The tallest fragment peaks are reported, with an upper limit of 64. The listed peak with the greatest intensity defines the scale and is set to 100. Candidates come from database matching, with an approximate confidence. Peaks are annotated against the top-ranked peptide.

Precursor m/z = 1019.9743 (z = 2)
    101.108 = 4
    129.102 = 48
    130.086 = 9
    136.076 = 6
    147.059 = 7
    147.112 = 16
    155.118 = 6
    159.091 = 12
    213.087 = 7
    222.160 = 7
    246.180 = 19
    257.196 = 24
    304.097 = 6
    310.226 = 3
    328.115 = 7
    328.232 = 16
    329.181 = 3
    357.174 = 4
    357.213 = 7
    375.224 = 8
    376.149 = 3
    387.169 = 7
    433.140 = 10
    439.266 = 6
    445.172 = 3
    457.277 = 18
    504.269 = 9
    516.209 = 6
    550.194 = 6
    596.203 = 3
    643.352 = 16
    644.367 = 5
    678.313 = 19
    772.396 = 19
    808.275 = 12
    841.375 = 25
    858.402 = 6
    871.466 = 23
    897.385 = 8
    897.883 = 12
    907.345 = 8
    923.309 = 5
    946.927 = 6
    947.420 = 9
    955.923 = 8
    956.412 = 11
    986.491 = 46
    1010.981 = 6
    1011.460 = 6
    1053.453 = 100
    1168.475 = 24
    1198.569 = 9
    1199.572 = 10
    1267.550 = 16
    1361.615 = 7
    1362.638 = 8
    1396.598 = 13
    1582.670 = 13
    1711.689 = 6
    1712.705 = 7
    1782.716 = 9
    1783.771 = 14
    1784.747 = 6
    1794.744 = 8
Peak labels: y1 +K at 147.112, y2 +V at 246.180, y3 +E at 375.224, y4 +E at 504.269, y5 +C[Propionamide] at 678.313, y6 +Y at 841.375, y7 +D at 956.412, y8 +P at 1053.453, y9 +D at 1168.475, y10 +V at 1267.550, y11 +E at 1396.598, y12 +W at 1582.670, y13 +E at 1711.689, y15^2 +KA at 955.923, b2 +KK at 257.196, b3 +A at 328.232, b4 +E at 457.277, b5 +W at 643.352, b6 +E at 772.396, b7 +V at 871.466, b8 +D at 986.491, b10 +PD at 1198.569, b11 +Y at 1361.615, b14^2 +C[Propionamide]EE at 897.385, b15^2 +V at 946.927, y1-H2O at 129.102, y1-NH3 at 130.086, y3-H2O at 357.213, y15-NH3^2 at 947.420, b3-H2O at 310.226, b4-H2O at 439.266, a1 at 101.108, prec-H2O^2 at 1010.981, prec-NH3^2 at 1011.460, int(DP) at 213.087, int(C[Propionamide]E) at 304.097, int(DPD) at 328.115, int(KAE) at 329.181, int(PDY) at 376.149, int(C[Propionamide]EE) at 433.140, int(EWE) at 445.172, int(AEWE) at 516.209, int(PDYC[Propionamide]) at 550.194, int(YC[Propionamide]EE) at 596.203, int(PDYC[Propionamide]EE) at 808.275, immonium Y at 136.076, immonium W at 159.091, b14^2 isotope at 897.883, b10 isotope at 1199.572, y13 isotope at 1712.705
Likeliest peptide: KKAEWEVDPDYC[Propionamide]EEVK (very likely, 90%)
PTMs: propionamide on C12; Formula: C90H135N21O31S; Calculated mass: 2037.9354 Da; Precursor error: -0.6 ppm; Matched intensity: 87%; Bonds covered: 15 of 15; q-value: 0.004; Protein's organism: Homo sapiens; Precursor neutral mass: 2037.934 Da; Stretches of unproven order: none

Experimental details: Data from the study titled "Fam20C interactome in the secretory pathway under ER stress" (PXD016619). The origin of the sample is Homo sapiens. Conditions of this sample: strain: HepG2; material: cells; genotype: FLAG-tagged Fam20C overexpression; extract: anti-FLAG immunoprecipitation, in-gel digest. Cleavage enzyme: trypsin. Run on Q Exactive, fragmented with HCD.